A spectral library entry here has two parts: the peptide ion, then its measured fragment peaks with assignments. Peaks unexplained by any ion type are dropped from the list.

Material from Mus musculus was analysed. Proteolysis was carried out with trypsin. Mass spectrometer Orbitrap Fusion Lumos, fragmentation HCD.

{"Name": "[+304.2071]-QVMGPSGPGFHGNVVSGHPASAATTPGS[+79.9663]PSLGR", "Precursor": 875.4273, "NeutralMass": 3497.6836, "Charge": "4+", "peaks": [[529.31, 1.00, "y5+"], [752.40, 0.75, "y8-H3PO4+"], [110.07, 0.52, "imm(H)"], [785.89, 0.44, "b13++"], [720.40, 0.43, "b4+"], [835.43, 0.39, "b14++"], [532.34, 0.38, "b2+"], [956.99, 0.37, "b17++"], [663.38, 0.36, "b3+"], [433.27, 0.35, "b1+"], [954.50, 0.33, "y10-H3PO4+"], [1351.69, 0.31, "y15-H3PO4+"], [1183.61, 0.27, "y13-H3PO4+"], [947.98, 0.25, "b17-H2O++"], [884.96, 0.23, "b15++"], [961.51, 0.20, "b7+"], [850.38, 0.19, "y8+"], [700.36, 0.18, "b11++"], [904.49, 0.16, "b6+"], [1096.57, 0.14, "y12-H3PO4+"], [853.45, 0.14, "y9-H3PO4+"], [684.35, 0.14, "b18+++ M+1"], [232.14, 0.14, "y2+"], [1262.65, 0.13, "b10+"], [256.13, 0.12, "internal PAS"], [1115.58, 0.11, "b9+"], [169.10, 0.11, "internal PA"], [305.21, 0.11, "intact tag"], [1254.64, 0.11, "y14-H3PO4+"], [655.35, 0.11, "y7-H3PO4+"], [327.17, 0.10, "internal PASA"], [175.12, 0.10, "y1+"], [684.01, 0.09, "b18+++"], [1052.47, 0.09, "y10+"], [299.67, 0.08, "y6-H3PO4++"], [1123.51, 0.08, "y11+"], [728.87, 0.08, "b12++"], [919.47, 0.08, "b16-H2O++"], [238.12, 0.08, "internal PAS-H2O"], [740.04, 0.07, "b20+++"], [398.20, 0.07, "internal PASAA"], [816.41, 0.07, "b23+++"], [167.09, 0.07, "internal HG-CO"], [943.50, 0.07, "b7-H2O+"], [504.35, 0.06, "a2+"], [928.48, 0.06, "b16++"], [370.21, 0.06, "internal GNVV"], [769.05, 0.06, "b21+++"], [1234.66, 0.06, "a10+"], [425.69, 0.06, "y8++"], [1281.58, 0.06, "y13+"], [826.43, 0.05, "b14-H2O++"], [141.10, 0.05, "internal PA-CO"], [195.09, 0.05, "internal HG"], [1001.51, 0.05, "y22-H3PO4++"], [405.28, 0.05, "a1+"], [598.33, 0.05, "y6-H3PO4+"], [212.10, 0.05, "internal GPG"], [230.11, 0.05, "internal ASA"], [1399.71, 0.05, "b11+"], [866.43, 0.05, "y19-H3PO4++"], [345.22, 0.04, "y3+"]]}
Probability correct: 0.99

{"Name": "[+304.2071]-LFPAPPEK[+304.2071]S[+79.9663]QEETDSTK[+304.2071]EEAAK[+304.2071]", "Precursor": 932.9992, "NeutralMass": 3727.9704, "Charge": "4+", "peaks": [[451.32, 1.00, "y1+"], [418.30, 0.69, "b1+"], [565.37, 0.64, "b2+"], [908.75, 0.60, "p-H3PO4++++ M+1"], [733.46, 0.58, "b4+"], [305.21, 0.44, "intact tag"], [908.50, 0.35, "p-H3PO4++++"], [390.30, 0.19, "a1+"], [736.43, 0.18, "y8++"], [593.39, 0.15, "y3+"], [522.36, 0.14, "y2+"], [537.37, 0.13, "a2+"], [973.51, 0.12, "y12++"], [844.47, 0.11, "y10++"], [705.46, 0.10, "a4+"], [1080.57, 0.09, "b14-H3PO4++"], [851.48, 0.09, "y5+"], [642.39, 0.07, "y6++"], [999.51, 0.07, "y18+++"], [779.46, 0.07, "b9-H3PO4++"], [722.43, 0.07, "y4+"], [662.42, 0.06, "b3+"], [1449.78, 0.06, "y18-H3PO4++"], [744.95, 0.06, "b8++"]]}
Probability correct: 0.99

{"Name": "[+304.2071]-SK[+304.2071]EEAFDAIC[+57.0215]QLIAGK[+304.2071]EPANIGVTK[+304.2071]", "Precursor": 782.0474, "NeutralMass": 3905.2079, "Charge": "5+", "peaks": [[120.08, 1.00, "imm(F)"], [743.90, 0.81, "b8++"], [708.39, 0.47, "b7++"], [800.45, 0.32, "b9++"], [708.46, 0.21, "y4+"], [577.34, 0.19, "b5++"], [451.32, 0.19, "y1+"], [552.37, 0.18, "y2+"], [944.49, 0.17, "b11++"], [897.04, 0.16, "y12++"], [880.46, 0.14, "b10++"], [1103.67, 0.13, "y8+"], [862.02, 0.13, "y11++ M+1"], [650.87, 0.12, "b6++"], [305.21, 0.11, "intact tag"], [690.41, 0.10, "internal AGK[+304.2071]E"], [861.52, 0.09, "y11++"], [541.82, 0.09, "b4++"], [619.37, 0.08, "internal GK[+304.2071]E"], [561.37, 0.07, "internal AGK[+304.2071]"], [532.81, 0.05, "b4-H2O++"], [1010.13, 0.05, "y14++"], [651.43, 0.04, "y3+"], [283.14, 0.04, "internal PAN"]]}
Probability correct: 0.99

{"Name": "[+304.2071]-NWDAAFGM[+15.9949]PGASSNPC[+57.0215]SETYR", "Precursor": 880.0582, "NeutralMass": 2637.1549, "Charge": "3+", "peaks": [[862.44, 1.00, "b5+"], [1425.60, 0.94, "y13+"], [912.39, 0.75, "y7+"], [791.40, 0.63, "b4+"], [120.08, 0.55, "imm(F)"], [720.36, 0.54, "b3+"], [1066.53, 0.46, "b7+"], [1200.49, 0.44, "y10+"], [1113.46, 0.27, "y9+"], [1026.43, 0.26, "y8+"], [1009.50, 0.23, "b6+"], [419.26, 0.21, "b1+"], [1328.55, 0.21, "y12+"], [1271.53, 0.20, "y11+"], [226.12, 0.19, "internal PGA"], [155.08, 0.18, "internal PG"], [175.12, 0.14, "y1+"], [439.23, 0.14, "y3+"], [981.51, 0.13, "a6+"], [305.21, 0.13, "intact tag"], [1213.56, 0.13, "b8+"], [713.31, 0.11, "y13++"], [834.44, 0.11, "a5+"], [1149.56, 0.11, "b8-CH4SO+"], [895.36, 0.11, "y7-NH3+"], [655.30, 0.10, "y5+"], [136.08, 0.10, "imm(Y)"], [1408.59, 0.10, "y13-NH3+"], [313.15, 0.09, "internal PGAS"], [456.70, 0.09, "y7++"], [338.18, 0.08, "y2+"], [276.13, 0.07, "internal AFG"], [858.73, 0.07, "p-CH4SO+++"], [352.13, 0.07, "internal FGM[+15.9949]"], [258.09, 0.06, "internal PC[+57.0215]"], [514.23, 0.06, "internal PGASSN"], [205.10, 0.06, "internal FG"], [1182.48, 0.06, "y10-H2O+"], [844.43, 0.06, "b5-H2O+"], [605.33, 0.06, "b2+"], [1009.41, 0.05, "y8-NH3+"], [815.34, 0.05, "y6+"], [219.11, 0.05, "internal AF"], [1407.59, 0.05, "y13-H2O+"], [568.27, 0.04, "y4+"], [577.34, 0.04, "a2+"], [216.10, 0.04, "internal GAS"], [302.12, 0.04, "internal GM[+15.9949]P"], [894.38, 0.04, "y7-H2O+"], [159.08, 0.04, "internal AS"], [321.16, 0.04, "y2-NH3+"], [205.06, 0.03, "internal GM[+15.9949]"], [704.30, 0.03, "y13-H2O++"], [474.17, 0.03, "internal PC[+57.0215]SE"]]}
Probability correct: 0.99